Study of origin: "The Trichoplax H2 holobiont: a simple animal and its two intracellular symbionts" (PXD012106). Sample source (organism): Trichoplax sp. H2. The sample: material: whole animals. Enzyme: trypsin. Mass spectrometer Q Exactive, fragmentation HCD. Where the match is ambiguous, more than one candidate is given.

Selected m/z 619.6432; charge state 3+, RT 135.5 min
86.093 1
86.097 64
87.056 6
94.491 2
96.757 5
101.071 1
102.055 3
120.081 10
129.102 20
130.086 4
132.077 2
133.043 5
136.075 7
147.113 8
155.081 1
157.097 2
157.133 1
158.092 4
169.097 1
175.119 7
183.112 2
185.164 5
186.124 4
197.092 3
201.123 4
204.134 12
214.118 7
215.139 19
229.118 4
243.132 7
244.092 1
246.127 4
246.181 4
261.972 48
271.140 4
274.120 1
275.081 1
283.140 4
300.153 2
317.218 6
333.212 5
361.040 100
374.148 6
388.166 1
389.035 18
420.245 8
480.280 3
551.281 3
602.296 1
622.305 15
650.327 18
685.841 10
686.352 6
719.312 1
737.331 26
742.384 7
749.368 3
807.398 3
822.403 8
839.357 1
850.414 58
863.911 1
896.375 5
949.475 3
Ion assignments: y1 +R (175.12), y6 (749.37), y12 2+ (650.33), y13 2+ +A (685.84), y14 2+ +I (742.38), y15 2+ +C(+57.02) (822.40), b2 +VN (214.12), b3 +C(+57.02) (374.15), y1-NH3 (158.09), b2-NH3 (197.09), a2 (186.12), internal IAD (300.15), internal NC(+57.02)I (388.17), internal PGPIAD (551.28), immonium L/I (86.10), immonium N (87.06), immonium E (102.06), immonium C(cam) (133.04)
Peptide candidates: {"VNC(+57.02)IAPGPIADTEGMRR": "high, 90%"}
Modified residues: carbamidomethylation on C3
Molecular formula: C76H129N25O25S2
Error: +2.4 ppm
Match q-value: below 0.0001
Protein match: Peroxisomal 2,4-dienoyl-CoA reductase [(3E)-enoyl-CoA-producing] (TRIADDRAFT_31628, B3S9I0)
Apparently also in the isolation window: GVNAGGC(+57.02)WNFR (2+), giving b2 (157.10), b3 (271.14), y4 (622.31), y6 (839.36), y7 (896.38)